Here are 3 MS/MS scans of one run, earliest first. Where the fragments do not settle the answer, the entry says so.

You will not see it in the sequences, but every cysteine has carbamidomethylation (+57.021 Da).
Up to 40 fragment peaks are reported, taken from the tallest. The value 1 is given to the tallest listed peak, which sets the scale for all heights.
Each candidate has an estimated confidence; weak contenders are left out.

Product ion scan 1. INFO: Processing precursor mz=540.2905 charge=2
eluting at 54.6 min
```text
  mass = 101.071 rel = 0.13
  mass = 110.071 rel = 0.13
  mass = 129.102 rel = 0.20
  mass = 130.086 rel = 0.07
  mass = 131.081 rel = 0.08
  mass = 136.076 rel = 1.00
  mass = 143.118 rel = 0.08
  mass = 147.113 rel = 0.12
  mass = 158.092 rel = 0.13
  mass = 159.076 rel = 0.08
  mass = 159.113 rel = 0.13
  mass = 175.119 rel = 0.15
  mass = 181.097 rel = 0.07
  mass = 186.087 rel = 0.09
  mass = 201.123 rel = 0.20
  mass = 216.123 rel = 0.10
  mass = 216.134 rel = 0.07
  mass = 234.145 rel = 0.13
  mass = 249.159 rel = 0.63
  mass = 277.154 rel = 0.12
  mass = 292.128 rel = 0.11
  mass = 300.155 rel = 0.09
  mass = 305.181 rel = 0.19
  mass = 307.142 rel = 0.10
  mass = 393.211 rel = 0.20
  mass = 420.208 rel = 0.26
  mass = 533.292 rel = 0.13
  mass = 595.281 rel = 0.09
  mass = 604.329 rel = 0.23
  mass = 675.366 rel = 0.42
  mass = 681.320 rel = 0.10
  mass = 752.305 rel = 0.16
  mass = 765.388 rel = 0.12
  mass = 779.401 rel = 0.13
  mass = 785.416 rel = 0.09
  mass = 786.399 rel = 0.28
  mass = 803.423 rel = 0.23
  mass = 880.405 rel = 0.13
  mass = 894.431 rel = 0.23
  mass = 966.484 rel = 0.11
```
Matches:
1. LYQAAIDASK (0.99)
Assigned peaks: Imm-Q = 101.071, y1-18 = 129.102, y1-17 = 130.086, int(AS-28) = 131.081, Imm-Y = 136.076, y1 = 147.113, int(AS) = 159.076, y2-18 = 216.134, y2 = 234.145, a2 = 249.159, b2 = 277.154, int(YQ) = 292.128, int(AID) = 300.155, y3 = 305.181, y8-18^2+ = 393.211, y4 = 420.208, y5 = 533.292, y6 = 604.329, y7 = 675.366, y8-18 = 785.416, y8-17 = 786.399, y8 = 803.423, y9 = 966.484

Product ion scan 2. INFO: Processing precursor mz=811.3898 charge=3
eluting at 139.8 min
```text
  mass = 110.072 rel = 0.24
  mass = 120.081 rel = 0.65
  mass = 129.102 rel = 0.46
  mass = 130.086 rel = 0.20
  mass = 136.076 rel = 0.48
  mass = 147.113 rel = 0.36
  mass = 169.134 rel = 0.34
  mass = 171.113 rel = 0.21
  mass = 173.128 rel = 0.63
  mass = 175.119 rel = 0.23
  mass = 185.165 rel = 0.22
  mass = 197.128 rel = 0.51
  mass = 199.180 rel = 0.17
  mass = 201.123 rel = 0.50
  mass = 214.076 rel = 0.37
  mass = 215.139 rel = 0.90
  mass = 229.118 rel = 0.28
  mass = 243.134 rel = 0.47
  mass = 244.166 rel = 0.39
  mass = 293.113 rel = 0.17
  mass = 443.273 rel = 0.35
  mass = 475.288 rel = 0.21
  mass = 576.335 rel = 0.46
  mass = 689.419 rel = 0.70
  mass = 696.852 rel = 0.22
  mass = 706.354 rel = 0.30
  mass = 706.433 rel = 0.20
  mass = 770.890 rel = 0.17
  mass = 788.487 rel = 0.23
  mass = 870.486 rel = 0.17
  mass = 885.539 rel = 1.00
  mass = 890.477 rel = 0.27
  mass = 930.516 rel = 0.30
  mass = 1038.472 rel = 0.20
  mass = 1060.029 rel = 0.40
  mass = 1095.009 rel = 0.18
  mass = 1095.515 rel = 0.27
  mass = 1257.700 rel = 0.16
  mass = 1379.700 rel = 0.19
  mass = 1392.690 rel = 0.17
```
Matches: unassigned

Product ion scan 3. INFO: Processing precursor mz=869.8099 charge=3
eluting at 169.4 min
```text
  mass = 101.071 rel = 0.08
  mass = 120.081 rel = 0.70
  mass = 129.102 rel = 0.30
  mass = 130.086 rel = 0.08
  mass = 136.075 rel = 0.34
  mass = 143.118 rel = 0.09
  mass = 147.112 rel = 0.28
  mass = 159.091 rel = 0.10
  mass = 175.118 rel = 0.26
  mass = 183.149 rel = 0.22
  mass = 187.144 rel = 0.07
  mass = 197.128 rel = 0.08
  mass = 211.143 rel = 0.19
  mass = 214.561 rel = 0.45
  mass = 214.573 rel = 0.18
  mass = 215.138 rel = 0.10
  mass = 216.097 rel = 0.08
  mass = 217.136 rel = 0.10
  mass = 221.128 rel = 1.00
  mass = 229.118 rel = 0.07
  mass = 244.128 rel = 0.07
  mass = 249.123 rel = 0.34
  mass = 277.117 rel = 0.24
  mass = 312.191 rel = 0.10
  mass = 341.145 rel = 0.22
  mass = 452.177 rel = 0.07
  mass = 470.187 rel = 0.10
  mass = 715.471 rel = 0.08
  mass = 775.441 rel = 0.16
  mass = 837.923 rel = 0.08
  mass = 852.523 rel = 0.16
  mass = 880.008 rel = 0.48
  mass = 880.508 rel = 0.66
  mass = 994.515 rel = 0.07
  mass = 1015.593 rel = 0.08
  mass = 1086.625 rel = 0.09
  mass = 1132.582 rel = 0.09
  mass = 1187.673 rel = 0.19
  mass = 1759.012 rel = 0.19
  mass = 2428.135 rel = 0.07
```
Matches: unidentified

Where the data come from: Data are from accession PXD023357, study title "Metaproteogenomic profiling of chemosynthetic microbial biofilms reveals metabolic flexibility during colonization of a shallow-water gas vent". Digestion was done with trypsin.